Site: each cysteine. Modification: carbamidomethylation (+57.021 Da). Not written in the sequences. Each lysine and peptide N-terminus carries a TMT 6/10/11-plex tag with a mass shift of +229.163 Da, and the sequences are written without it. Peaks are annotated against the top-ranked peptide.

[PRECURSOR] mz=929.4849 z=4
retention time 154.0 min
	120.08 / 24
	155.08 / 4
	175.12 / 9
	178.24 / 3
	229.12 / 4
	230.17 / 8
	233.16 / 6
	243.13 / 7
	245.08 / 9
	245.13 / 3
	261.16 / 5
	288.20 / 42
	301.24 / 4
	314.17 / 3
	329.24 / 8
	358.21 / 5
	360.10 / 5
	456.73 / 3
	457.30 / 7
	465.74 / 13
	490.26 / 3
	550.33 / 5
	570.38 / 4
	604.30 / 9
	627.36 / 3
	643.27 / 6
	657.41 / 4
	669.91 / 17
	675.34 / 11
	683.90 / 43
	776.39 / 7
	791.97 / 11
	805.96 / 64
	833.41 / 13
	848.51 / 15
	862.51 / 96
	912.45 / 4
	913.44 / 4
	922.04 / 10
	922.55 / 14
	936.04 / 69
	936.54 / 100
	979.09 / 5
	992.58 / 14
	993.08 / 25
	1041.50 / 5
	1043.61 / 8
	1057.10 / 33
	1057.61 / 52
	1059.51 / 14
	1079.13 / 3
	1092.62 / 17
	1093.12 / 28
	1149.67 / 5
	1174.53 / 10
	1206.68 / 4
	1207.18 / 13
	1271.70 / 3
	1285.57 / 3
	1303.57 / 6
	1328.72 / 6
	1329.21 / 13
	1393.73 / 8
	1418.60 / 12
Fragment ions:
936.54	b15^2+ M+1
862.51	b14^2+
936.04	b15^2+
805.96	b13^2+
1057.61	b17^2+ M+1
683.90	b11^2+
288.20	y2
1057.10	b17^2+
1093.12	b18^2+ M+1
993.08	b16^2+ M+1
120.08	imm F
1092.62	b18^2+
992.58	b16^2+
1059.51	y10
833.41	y8
465.74	y9^2+
1329.21	b22^2+ M+1
1418.60	y13
675.34	y6
1174.53	y11
175.12	y1
245.08	int. DE
604.30	y5
329.24	b1
230.17	intact tag
457.30	b2
243.13	int. LE
776.39	y7
1303.57	y12
233.16	int. FL-CO
1328.72	b22^2+
261.16	int. FL
360.10	int. DED
358.21	int. IPF
550.33	b8^2+
1041.50	y10-H2O
913.44	y9-NH3
1206.68	b20^2+
912.45	y9-H2O
570.38	b3
155.08	int. PG
657.41	b4
301.24	a1
229.12	int. LD
627.36	b10^2+
1285.57	y12-H2O
456.73	y9-H2O^2+
490.26	y4
245.13	int. PF
314.17	int. LEA
Shortlist:
1) VQLSQGTRPGIPFLFLEALDEDEPGTANSDLR, 0.99
Molecular formula: C161[13C]4H261N42[15N]O54; Theoretical neutral mass: 3713.9104 Da; Mass error: +0.0 ppm; Intensity explained: 87%; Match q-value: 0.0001; Taxon: Felis catus; Neutral mass: 3713.910 Da; Order not shown by the fragments: Q5-R8, P9-G10, P12-F13, S29-D30

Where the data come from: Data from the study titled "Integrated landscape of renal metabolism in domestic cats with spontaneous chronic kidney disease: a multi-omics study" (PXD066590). organism=Felis catus. Sample conditions: material: kidney medulla. The proteins had been digested by trypsin. The instrument in this experiment was Orbitrap Fusion Lumos.